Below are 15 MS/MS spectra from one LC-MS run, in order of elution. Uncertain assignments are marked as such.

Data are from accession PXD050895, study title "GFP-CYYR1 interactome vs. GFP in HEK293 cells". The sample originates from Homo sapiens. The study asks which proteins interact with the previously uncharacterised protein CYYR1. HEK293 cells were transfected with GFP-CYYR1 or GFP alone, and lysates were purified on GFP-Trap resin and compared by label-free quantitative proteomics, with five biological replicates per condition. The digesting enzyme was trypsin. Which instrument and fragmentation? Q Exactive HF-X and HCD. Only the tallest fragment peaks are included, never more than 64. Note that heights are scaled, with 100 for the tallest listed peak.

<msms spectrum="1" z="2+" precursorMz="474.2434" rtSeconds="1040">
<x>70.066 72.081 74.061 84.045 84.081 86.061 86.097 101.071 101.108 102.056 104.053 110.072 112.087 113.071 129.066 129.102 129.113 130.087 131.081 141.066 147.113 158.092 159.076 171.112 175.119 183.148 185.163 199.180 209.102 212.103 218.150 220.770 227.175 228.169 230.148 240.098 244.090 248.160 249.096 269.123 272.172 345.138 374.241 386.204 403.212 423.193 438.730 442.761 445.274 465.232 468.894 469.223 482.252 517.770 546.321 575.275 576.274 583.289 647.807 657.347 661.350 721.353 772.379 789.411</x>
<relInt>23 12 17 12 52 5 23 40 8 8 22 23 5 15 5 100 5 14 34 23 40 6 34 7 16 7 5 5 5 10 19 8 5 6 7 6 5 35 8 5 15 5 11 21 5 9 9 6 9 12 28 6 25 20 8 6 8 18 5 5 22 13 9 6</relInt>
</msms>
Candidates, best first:
1) TGEGEQKAK [0.50]
2) SAWRHYK [0.10]
Different peptides fit this precursor.
Assigned peaks for the leading candidate:
m/z 147.113: y1
m/z 218.150: y2
m/z 789.411: y7
m/z 159.076: b2
m/z 345.138: b4
m/z 129.102: y1-H2O
m/z 130.087: y1-NH3
m/z 772.379: y7-NH3
m/z 386.204: y7-H2O^2
m/z 141.066: b2-H2O
m/z 74.061: a1
m/z 131.081: a2
m/z 244.090: GEG internal
m/z 84.045: immonium E-H2O
m/z 84.081: immonium K-NH3
m/z 101.071: immonium Q
m/z 101.108: immonium K
m/z 102.056: immonium E

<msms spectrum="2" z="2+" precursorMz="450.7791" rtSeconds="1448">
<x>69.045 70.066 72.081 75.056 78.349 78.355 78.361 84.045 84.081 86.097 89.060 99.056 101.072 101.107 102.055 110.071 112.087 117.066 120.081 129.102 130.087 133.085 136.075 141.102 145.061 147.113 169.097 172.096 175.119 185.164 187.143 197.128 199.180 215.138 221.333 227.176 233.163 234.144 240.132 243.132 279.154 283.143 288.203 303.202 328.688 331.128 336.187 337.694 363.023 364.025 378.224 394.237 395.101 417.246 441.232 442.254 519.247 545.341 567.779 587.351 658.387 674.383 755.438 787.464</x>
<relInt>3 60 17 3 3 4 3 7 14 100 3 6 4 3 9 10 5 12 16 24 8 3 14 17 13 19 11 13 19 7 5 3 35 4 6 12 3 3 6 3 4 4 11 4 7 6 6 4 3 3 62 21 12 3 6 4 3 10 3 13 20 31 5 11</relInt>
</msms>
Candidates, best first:
1) ILEKEIR [0.80]
2) ILERLEK [0.10]
Different peptides fit this precursor.
Assigned peaks for the leading candidate:
m/z 175.119: y1
m/z 288.203: y2
m/z 417.246: y3
m/z 545.341: y4
m/z 674.383: y5
m/z 337.694: y5^2
m/z 787.464: y6
m/z 394.237: y6^2
m/z 227.176: b2
m/z 328.688: y5-H2O^2
m/z 234.144: b4-NH3^2
m/z 199.180: a2
m/z 84.045: immonium E-H2O
m/z 84.081: immonium K-NH3
m/z 86.097: immonium L/I
m/z 101.107: immonium K
m/z 102.055: immonium E
m/z 112.087: immonium R-NH3

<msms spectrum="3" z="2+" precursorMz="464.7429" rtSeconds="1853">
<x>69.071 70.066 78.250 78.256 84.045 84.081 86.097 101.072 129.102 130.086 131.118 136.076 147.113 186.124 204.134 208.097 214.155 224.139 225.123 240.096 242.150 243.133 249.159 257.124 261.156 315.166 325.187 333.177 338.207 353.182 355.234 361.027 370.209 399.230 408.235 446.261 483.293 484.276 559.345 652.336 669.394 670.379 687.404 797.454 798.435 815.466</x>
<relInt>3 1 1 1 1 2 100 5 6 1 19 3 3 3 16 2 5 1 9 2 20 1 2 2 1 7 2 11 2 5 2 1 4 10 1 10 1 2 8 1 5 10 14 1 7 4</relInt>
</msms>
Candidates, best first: no confident match
Some peaks fit a peptide that may have been co-isolated: IQQIIEGK, 2+, precursor 464.78. Ions: y1 147.113, y2 204.134, b2 242.150, y3 333.177, b3 370.209, y4 446.261, b4 483.293, y5 559.345, y6 687.404, y7 815.466

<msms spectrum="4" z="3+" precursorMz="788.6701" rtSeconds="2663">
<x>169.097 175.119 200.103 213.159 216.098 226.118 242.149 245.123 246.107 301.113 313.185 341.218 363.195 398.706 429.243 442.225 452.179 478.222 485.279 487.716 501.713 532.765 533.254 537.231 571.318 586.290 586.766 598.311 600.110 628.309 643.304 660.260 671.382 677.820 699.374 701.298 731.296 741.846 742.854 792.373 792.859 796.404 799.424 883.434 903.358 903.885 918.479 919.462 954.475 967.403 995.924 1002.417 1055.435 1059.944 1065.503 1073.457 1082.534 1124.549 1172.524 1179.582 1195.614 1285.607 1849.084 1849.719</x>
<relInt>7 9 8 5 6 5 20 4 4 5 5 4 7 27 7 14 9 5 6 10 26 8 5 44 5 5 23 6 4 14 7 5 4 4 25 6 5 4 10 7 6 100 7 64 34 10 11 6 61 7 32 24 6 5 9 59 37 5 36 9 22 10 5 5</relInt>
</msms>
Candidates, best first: not identified

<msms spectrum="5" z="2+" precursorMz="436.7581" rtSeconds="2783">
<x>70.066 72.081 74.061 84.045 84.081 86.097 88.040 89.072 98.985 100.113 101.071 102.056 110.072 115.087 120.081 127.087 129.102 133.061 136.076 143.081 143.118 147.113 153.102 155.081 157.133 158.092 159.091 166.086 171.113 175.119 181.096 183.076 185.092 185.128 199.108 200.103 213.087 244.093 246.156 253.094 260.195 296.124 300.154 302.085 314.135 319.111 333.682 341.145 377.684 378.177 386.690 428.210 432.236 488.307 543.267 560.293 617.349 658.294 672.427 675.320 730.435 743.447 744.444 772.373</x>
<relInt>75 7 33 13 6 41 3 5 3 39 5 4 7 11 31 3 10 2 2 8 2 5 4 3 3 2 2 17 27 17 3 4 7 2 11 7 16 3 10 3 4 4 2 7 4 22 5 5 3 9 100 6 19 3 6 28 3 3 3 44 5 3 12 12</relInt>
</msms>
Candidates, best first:
1) AALEELVK [0.55]
Assigned peaks:
m/z 147.113: y1
m/z 488.307: y4
m/z 617.349: y5
m/z 730.435: y6
m/z 143.081: b2
m/z 129.102: y1-H2O
m/z 115.087: a2
m/z 72.081: immonium V
m/z 84.045: immonium E-H2O
m/z 84.081: immonium K-NH3
m/z 86.097: immonium L/I
m/z 102.056: immonium E

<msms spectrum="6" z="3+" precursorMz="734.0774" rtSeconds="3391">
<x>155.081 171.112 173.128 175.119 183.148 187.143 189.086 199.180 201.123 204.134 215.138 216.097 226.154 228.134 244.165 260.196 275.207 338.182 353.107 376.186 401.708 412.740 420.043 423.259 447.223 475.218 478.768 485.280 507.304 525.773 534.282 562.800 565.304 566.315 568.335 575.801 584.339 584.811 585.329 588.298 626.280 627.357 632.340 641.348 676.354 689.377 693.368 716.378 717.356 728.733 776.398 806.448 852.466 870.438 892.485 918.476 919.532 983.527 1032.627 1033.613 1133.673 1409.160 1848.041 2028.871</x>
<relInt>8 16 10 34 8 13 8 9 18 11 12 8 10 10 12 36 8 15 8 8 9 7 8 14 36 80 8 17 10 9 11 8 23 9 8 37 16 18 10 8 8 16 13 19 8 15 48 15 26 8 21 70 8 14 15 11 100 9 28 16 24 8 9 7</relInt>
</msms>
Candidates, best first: no reliable match

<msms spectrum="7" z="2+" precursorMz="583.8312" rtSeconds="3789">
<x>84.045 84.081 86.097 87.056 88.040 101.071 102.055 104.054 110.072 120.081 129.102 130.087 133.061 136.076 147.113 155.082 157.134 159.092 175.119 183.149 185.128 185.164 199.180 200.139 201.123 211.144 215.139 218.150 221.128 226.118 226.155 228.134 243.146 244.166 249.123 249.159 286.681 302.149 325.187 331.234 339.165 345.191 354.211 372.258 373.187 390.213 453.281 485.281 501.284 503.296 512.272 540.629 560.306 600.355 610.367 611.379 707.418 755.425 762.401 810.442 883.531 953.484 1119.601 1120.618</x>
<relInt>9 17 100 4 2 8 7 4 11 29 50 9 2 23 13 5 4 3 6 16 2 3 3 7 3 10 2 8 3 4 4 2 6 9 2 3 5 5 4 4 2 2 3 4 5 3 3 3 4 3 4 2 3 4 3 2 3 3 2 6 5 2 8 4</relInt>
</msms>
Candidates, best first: not identified

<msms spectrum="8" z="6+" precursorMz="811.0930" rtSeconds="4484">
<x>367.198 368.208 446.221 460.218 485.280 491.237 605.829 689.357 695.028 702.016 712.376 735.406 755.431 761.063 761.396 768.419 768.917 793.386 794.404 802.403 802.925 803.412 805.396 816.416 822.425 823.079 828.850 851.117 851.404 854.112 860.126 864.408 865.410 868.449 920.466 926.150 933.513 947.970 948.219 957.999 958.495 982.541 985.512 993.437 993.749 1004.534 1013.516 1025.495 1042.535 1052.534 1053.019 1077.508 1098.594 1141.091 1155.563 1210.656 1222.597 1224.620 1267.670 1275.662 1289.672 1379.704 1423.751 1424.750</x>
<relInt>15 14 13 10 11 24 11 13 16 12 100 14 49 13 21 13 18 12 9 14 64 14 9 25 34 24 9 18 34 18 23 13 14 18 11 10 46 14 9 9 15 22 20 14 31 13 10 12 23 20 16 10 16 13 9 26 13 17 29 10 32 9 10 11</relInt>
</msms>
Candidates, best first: unidentified

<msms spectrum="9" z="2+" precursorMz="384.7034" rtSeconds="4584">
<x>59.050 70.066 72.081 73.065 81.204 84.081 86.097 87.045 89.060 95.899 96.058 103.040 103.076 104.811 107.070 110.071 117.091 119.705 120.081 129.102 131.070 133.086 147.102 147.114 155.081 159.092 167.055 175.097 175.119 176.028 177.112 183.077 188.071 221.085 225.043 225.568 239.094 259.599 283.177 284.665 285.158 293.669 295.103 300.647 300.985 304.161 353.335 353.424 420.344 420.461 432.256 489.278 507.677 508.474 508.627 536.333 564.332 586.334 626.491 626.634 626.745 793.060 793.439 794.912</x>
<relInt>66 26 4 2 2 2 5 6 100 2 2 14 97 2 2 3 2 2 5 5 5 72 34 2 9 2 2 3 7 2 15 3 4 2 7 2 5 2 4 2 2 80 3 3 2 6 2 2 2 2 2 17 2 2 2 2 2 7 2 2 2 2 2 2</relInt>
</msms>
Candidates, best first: no reliable match

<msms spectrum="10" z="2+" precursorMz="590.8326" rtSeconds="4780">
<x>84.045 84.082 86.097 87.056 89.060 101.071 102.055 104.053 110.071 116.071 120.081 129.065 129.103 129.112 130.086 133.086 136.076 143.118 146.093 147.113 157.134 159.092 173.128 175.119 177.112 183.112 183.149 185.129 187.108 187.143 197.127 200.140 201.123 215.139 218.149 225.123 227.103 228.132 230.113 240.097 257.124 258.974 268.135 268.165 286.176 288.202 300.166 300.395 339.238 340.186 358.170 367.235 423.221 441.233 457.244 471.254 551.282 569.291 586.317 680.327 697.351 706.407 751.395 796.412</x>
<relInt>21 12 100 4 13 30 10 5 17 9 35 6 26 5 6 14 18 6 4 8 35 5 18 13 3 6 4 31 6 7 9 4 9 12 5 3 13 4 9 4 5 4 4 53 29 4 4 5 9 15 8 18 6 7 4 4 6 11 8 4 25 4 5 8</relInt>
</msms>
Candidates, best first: unassigned

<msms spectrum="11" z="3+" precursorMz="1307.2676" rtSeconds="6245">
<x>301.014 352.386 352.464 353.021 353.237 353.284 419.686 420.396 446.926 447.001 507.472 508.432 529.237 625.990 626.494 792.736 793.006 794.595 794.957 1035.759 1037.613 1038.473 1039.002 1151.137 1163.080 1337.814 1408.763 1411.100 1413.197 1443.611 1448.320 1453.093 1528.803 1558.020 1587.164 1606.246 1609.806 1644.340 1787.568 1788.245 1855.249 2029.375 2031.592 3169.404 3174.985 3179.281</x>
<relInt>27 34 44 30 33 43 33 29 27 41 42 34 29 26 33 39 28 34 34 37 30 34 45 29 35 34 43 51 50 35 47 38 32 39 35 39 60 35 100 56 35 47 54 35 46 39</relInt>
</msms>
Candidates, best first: none found

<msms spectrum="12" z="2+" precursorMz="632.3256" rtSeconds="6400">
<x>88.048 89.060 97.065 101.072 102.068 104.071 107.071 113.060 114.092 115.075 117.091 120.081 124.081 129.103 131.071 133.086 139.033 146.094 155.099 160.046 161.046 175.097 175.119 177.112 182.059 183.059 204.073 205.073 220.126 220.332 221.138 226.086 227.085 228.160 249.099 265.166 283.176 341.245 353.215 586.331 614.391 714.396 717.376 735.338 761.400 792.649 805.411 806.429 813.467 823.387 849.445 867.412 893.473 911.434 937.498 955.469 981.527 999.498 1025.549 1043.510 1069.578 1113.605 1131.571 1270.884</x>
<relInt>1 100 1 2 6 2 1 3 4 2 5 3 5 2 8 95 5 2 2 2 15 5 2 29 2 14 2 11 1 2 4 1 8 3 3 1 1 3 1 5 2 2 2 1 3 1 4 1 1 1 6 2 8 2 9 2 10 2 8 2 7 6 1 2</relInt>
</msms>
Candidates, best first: unidentified

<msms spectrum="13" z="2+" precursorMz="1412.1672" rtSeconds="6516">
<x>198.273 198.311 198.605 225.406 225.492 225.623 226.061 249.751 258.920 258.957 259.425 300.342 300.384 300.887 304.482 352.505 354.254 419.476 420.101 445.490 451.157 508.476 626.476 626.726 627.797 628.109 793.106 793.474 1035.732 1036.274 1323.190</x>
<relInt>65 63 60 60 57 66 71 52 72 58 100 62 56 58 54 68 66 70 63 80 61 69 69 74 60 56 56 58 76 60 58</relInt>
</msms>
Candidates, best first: none found

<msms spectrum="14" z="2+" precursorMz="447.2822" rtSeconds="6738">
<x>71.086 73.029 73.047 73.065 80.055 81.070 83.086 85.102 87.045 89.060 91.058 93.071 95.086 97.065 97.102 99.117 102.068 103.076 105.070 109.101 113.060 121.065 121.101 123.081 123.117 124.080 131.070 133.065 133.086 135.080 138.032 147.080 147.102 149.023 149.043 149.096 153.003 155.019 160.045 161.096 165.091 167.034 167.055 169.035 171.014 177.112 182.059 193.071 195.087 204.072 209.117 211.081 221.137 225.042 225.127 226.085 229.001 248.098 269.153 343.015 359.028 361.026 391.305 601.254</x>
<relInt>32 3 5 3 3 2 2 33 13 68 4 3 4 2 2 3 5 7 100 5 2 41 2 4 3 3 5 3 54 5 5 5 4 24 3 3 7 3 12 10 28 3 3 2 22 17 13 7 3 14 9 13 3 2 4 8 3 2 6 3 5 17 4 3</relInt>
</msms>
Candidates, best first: unknown

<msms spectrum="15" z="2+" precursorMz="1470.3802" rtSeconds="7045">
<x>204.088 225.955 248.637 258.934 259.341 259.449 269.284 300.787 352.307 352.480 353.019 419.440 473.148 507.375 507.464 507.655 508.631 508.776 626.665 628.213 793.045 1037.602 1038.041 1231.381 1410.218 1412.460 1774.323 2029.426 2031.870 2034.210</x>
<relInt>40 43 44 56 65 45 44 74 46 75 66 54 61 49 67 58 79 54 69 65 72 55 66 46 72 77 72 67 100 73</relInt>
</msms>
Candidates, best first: unknown